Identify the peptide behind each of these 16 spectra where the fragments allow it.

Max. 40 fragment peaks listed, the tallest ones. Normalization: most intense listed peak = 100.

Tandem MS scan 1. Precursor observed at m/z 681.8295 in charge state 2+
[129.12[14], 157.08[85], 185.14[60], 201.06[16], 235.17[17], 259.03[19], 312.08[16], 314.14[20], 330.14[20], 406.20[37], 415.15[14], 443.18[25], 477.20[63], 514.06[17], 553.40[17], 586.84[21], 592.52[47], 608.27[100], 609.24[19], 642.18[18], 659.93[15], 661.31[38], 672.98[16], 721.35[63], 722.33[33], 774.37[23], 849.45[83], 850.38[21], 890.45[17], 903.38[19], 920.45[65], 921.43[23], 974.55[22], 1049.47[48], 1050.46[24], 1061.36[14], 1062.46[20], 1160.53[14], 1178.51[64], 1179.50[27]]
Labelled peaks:
y3+ +GC(pam)R 406.20
y4+ +A 477.20
y5+ +M 608.27
y6+ +L 721.35
y7+ +Q 849.45
y8+ +A 920.45
y9+ +E 1049.47
y10+ +E 1178.51
b2+ +AI 185.14
b3+ +E 314.14
b4+ +E 443.18
b6+ +AQ 642.18
y8-NH3+ 903.38
a4+ 415.15
a2+ or y1-H2O+ 157.08
y10-H2O+ or a11+ 1160.53
prec-H2O++ 672.98
y5+ M+1 609.24
y6+ M+1 722.33
y7+ M+1 850.38
y8+ M+1 921.43
y9+ M+1 1050.46
y10+ M+1 1179.50
Call: AIEEAQLMAGC(pam)R [likely]
Precursor neutral mass: 1361.644 Da

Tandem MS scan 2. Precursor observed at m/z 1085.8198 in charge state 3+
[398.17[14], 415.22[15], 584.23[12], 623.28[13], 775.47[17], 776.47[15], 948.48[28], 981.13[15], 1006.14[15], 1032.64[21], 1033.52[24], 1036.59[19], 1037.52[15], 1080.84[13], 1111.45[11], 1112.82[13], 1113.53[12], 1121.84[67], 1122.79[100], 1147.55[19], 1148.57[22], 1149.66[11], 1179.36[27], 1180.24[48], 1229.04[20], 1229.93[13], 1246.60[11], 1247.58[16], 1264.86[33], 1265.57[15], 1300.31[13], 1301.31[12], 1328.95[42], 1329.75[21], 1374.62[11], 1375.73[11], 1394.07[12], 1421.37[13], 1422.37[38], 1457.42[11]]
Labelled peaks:
y7+ 775.47
y10+ +GSL 1032.64
y11+ +D 1147.55
y12+ +V 1246.60
y14+ +GA 1374.62
y30++ 1421.37
b5+ 415.22
b7+ +GE(na) 623.28
b12+ 1036.59
b14+ +PN 1247.58
b16+ +AG 1375.73
b25++ 1112.82
b5-NH3+ 398.17
b12+ M+1 1037.52
Call: GGDNAGEGAAVDPNAGYGANTGAVDGSLSEEAALR with a sodium ion in place of a proton (+21.982 Da) (unlocalised) [possible]
Precursor neutral mass: 3254.438 Da

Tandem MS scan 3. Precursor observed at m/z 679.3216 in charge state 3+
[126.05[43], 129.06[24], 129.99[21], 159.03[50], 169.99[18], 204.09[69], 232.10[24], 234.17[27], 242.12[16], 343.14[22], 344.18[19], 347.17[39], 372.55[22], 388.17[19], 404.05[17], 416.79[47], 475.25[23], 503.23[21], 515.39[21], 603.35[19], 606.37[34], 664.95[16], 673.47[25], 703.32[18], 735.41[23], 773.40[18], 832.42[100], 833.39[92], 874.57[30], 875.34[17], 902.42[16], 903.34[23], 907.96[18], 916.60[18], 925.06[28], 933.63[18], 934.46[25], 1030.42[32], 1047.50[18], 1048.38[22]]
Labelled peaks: no ion series assigned
Call: none found
Precursor neutral mass: 2034.943 Da

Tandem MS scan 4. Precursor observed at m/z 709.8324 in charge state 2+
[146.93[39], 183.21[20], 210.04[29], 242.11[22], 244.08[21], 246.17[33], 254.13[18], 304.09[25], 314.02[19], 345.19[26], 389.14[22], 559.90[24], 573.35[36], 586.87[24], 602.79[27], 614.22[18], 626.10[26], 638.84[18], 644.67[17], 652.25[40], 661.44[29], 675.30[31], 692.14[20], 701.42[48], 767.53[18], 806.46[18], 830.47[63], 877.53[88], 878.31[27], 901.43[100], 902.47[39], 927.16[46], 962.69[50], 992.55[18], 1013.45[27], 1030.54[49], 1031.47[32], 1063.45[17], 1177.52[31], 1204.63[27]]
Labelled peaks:
y2+ +AR 246.17
y3+ +V 345.19
y5+ +DI 573.35
y6+ +Q 701.42
y7+ +E 830.47
y8+ +A 901.43
y9+ +E 1030.54
y10+ +C(pam) 1204.63
y10++ 602.79
b3+ +VDC(pam) 389.14
y9-NH3+ 1013.45
y8+ M+1 902.47
y9+ M+1 1031.47
Call: VDC(pam)EAEQDIVAR [probable]
Formula: C57H95N17O23S; Backbone bonds with an ion: 8 of 11; Precursor neutral mass: 1417.650 Da; Order taken from the database: V1-D2, D8-I9, A11-R12

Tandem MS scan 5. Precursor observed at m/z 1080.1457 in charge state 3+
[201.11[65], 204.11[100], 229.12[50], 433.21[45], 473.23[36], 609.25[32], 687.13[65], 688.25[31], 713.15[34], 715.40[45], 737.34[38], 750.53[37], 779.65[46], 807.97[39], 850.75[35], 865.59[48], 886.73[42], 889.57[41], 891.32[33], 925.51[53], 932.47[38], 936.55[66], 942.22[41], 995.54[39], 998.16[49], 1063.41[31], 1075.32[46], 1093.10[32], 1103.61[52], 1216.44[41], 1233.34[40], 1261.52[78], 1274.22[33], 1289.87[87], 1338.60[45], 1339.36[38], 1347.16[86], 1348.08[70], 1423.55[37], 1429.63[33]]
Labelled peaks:
y4+ 473.23
y10+ 1216.44
y13+ +GGV 1429.63
y13++ 715.40
y15++ +NA 807.97
y16++ +D 865.59
y18++ +FI 995.54
y20++ +TD 1103.61
y23++ +GSN(deam) 1233.34
y24++ +G 1261.52
y25++ +G 1289.87
y26++ +N 1347.16
b2+ +VE 229.12
b4+ +FG 433.21
a2+ 201.11
Call: VEFGLNGGGSN(deam)TDFIDNAGGVDC(cam)SDHEVNIK [possible]; alternatively VEFGLN(deam)GGGSNTDFIDNAGGVDC(cam)SDHEVNIK [unlikely]
The doubt is over which residue is modified.
Precursor neutral mass: 3237.415 Da

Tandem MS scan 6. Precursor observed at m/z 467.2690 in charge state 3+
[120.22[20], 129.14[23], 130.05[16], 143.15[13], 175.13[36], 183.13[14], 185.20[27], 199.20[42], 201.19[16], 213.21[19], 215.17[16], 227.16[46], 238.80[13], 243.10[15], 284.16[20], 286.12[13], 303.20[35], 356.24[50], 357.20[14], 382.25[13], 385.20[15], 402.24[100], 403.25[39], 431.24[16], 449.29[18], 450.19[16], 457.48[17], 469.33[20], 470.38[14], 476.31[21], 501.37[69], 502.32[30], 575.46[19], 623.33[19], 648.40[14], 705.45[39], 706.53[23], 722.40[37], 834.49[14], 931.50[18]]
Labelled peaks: no ion series assigned
Call: unknown
Precursor neutral mass: 1398.785 Da

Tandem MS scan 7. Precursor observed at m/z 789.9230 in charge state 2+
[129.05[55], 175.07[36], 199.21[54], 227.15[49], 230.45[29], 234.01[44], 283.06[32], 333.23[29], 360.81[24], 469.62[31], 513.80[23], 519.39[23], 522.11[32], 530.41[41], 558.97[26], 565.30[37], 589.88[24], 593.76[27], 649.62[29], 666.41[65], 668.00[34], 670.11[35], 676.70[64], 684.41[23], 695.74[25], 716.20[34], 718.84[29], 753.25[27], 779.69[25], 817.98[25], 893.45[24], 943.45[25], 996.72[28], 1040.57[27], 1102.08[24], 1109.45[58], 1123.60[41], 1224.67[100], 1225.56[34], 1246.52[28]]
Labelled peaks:
y2+ +SK 234.01
y3+ +V 333.23
y5+ +SV 519.39
y6+ +F 666.41
y7+ +I 779.69
y8+ +N 893.45
y10+ +SE 1109.45
y11+ +N(deam) 1224.67
y12++ +Q 676.70
b2+ +LL 227.15
b11+ 1246.52
y1-H2O+ 129.05
a2+ 199.21
y11+ M+1 1225.56
Call: LLQN(deam)SENIFSVVSK [confident]
Formula: C70H115N17O24; Backbone bonds with an ion: 9 of 13; Precursor neutral mass: 1577.831 Da; Order taken from the database: S5-E6, S10-V11, S13-K14

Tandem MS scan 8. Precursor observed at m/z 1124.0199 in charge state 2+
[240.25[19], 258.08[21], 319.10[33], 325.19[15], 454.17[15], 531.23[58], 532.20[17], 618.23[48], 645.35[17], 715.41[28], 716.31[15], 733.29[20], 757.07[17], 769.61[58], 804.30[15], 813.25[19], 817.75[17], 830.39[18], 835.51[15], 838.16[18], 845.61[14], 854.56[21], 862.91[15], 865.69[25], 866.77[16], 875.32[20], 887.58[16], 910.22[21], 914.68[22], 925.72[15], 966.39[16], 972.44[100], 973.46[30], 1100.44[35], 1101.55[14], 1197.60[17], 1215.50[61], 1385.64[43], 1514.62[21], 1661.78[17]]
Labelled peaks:
y3+ +GSR 319.10
y5+ +PD 531.23
y6+ +S 618.23
y7+ +W 804.30
y8+ +A 875.32
y9+ +P 972.44
y11+ +GA 1100.44
y12+ +N(deam) 1215.50
y14+ +GL 1385.64
y15+ +E 1514.62
y16+ +F 1661.78
b2+ +EQ 258.08
b6+ 733.29
b4-H2O+ 454.17
b6-H2O+ 715.41
y5+ M+1 532.20
y9+ M+1 973.46
y11+ M+1 1101.55
Call: EQITNFEGLN(deam)GAPAWSPDGSR [confident]
Formula: C97H143N27O35; Backbone bonds with an ion: 12 of 20; Precursor neutral mass: 2246.025 Da; Order taken from the database: E1-Q2, I3-N5, G8-L9, G11-A12, P17-D18, G19-R21

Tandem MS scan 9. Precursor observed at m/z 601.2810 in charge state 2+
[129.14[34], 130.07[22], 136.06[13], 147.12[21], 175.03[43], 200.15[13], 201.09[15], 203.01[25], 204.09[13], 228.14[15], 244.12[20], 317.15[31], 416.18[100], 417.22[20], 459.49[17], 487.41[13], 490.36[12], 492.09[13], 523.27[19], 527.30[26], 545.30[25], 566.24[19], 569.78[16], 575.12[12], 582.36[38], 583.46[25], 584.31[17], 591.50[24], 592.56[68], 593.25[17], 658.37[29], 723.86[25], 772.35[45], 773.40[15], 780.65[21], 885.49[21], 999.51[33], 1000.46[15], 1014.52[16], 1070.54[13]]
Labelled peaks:
y1+ +Q 147.12
y4+ +PGD 416.18
y5+ +E 545.30
y6+ +I 658.37
y7+ +N 772.35
y8+ +L 885.49
y9+ +N 999.51
y10+ +A 1070.54
b2+ +MA 203.01
b3+ +N 317.15
y1-H2O+ 129.14
y2-H2O+ 244.12
b5-NH3+ 527.30
a2+ 175.03
prec-H2O++ 592.56
y4+ M+1 417.22
y7+ M+1 773.40
y9+ M+1 1000.46
Call: MANLNIEPGDQ [confident]
Formula: C49H80N14O19S; Backbone bonds with an ion: 8 of 10; Precursor neutral mass: 1200.547 Da; Order taken from the database: P8-D10

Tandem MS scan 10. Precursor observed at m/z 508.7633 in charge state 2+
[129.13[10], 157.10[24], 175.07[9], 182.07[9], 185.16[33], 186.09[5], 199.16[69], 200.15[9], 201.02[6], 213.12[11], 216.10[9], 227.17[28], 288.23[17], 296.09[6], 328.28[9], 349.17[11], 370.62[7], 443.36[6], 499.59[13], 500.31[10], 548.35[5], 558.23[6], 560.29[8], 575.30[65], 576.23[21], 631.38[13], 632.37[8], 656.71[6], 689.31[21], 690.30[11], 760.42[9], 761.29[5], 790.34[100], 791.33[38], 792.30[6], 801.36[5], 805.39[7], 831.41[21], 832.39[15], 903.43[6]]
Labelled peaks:
y1+ +R 175.07
y2+ +C(pam) 349.17
y4+ +PE 575.30
y4++ 288.23
y5+ +N 689.31
y6+ +T 790.34
y7+ +I 903.43
b2+ +LI 227.17
b3+ +T 328.28
y1-H2O+ 157.10
y4-NH3+ 558.23
y7-H2O++ 443.36
a2+ 199.16
prec-H2O++ 499.59
y4+ M+1 576.23
y5+ M+1 690.30
y6+ M+1 791.33
Call: LITNPEC(pam)R [probable]
Formula: C42H73N13O14S; Backbone bonds with an ion: 6 of 7; Precursor neutral mass: 1015.512 Da; Order taken from the database: P5-E6

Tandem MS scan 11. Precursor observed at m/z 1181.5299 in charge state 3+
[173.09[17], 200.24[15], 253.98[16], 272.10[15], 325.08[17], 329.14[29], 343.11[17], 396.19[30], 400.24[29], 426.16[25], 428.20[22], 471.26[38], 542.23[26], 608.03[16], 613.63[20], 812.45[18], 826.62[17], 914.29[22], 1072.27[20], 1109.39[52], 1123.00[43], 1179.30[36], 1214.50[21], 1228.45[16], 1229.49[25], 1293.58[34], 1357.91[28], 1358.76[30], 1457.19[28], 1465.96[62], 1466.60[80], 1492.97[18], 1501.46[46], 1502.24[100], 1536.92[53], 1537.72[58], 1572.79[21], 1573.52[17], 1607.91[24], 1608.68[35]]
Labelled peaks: no ion series assigned
Call: not identified
Precursor neutral mass: 3541.568 Da

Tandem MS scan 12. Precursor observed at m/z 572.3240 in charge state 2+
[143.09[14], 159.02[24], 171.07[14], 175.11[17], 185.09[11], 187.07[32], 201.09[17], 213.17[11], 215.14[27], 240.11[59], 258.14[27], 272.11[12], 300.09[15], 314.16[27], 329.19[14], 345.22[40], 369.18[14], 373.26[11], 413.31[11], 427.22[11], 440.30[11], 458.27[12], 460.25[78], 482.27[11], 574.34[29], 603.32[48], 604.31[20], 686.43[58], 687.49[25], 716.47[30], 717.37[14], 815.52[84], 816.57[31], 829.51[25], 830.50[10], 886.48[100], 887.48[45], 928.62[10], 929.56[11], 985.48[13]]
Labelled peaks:
y1+ +R 175.11
y3+ +GL 345.22
y4+ +N(deam) 460.25
y6+ +LI 686.43
y7+ +E 815.52
y8+ +A 886.48
y9+ +V 985.48
b2+ +AS 159.02
b3+ +V 258.14
b4+ +A 329.19
b5+ +E 458.27
b3-H2O+ 240.11
b5-H2O+ 440.30
y6+ M+1 687.49
y7+ M+1 816.57
y8+ M+1 887.48
Call: ASVAELIN(deam)GLR [confident]
Formula: C49H86N14O17; Backbone bonds with an ion: 7 of 10; Precursor neutral mass: 1142.633 Da; Order taken from the database: A1-S2, G9-L10

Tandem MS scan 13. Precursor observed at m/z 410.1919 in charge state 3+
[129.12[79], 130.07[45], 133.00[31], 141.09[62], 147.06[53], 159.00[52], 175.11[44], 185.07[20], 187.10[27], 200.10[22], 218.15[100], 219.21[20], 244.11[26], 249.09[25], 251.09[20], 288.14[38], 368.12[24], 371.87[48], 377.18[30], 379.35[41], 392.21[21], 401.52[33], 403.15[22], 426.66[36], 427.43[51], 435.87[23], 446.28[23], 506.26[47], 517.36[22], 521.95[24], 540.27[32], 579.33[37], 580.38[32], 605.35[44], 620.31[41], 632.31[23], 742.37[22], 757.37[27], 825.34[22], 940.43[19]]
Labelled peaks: no ion series assigned
Call: no confident match
Precursor neutral mass: 1227.554 Da

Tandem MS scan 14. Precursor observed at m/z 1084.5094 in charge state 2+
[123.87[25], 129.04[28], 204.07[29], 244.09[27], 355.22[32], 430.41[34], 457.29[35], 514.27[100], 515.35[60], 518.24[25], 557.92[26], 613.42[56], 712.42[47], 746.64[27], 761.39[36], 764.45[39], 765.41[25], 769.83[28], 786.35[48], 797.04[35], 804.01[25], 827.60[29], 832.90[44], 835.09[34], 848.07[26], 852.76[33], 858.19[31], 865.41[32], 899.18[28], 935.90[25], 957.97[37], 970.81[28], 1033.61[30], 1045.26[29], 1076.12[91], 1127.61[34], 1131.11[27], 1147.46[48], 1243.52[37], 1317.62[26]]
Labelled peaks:
y4+ 457.29
y5+ +G 514.27
y6+ +V 613.42
y7+ +V 712.42
y11+ 1127.61
y16++ 899.18
b2+ +QD 244.09
y1-H2O+ 129.04
b4-NH3+ 518.24
Call: QDQYFDEDTSNLVVGPVNK [probable]
Formula: C94H142N24O35; Backbone bonds with an ion: 7 of 18; Precursor neutral mass: 2167.004 Da; Order taken from the database: Q1-D2, Y4-D8, T9-L12, P16-K19

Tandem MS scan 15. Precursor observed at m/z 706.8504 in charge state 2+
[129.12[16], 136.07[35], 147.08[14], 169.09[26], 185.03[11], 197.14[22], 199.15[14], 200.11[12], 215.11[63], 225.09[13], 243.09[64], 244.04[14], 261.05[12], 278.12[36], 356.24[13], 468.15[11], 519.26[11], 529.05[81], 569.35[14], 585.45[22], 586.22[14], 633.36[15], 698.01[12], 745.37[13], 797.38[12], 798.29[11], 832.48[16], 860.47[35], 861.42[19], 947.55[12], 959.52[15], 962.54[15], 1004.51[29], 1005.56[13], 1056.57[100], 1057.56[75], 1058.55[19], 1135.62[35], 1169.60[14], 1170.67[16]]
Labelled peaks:
y1+ +K 147.08
y5+ 519.26
y7+ +LL 745.37
y8+ +S 832.48
y9+ +N(deam) 947.55
y10+ +G 1004.51
y11+ +M 1135.62
b2+ +YN 278.12
y1-H2O+ 129.12
b2-NH3+ 261.05
prec-H2O++ 698.01
y10+ M+1 1005.56
Call: YNMGN(deam)SLLMIGAK [confident]
Formula: C61H101N15O19S2; Backbone bonds with an ion: 7 of 12; Precursor neutral mass: 1411.686 Da; Order taken from the database: Y1-N2, M9-A12

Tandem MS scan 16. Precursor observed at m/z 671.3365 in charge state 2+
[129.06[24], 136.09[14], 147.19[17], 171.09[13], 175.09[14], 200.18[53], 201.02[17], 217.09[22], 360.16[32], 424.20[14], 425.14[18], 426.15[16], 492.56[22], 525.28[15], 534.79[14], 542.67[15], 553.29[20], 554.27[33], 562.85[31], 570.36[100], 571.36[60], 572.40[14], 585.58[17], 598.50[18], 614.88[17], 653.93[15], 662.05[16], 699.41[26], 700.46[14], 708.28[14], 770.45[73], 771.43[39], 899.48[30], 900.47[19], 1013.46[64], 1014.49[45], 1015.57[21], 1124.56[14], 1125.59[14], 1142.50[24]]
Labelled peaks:
y1+ +K 147.19
y3+ +NV 360.16
y5+ +PI 570.36
y6+ +E 699.41
y7+ +A 770.45
y8+ +E 899.48
y9+ +N(deam) 1014.49
y10+ +Q 1142.50
b2+ +GA 129.06
b3+ +A 200.18
y5-NH3+ 553.29
y10-H2O+ 1124.56
y10-NH3+ 1125.59
b5-H2O+ 425.14
b6-H2O+ 554.27
y6+ M+1 700.46
y7+ M+1 771.43
y8+ M+1 900.47
y9+ M+1 1015.57
Call: GAAQN(deam)EAEPINVK [probable]; alternatively GAAQ(deam)NEAEPINVK [unlikely]
The doubt is over which residue is modified.
Formula: C56H92N16O22; Backbone bonds with an ion: 9 of 12; Precursor neutral mass: 1340.658 Da; Order taken from the database: G1-A2, P9-I10, N11-V12

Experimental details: The protease here was trypsin. Recorded with HCD fragmentation (instrument: Orbitrap Fusion). Fragment masses are of low resolution, good to about 0.5 m/z.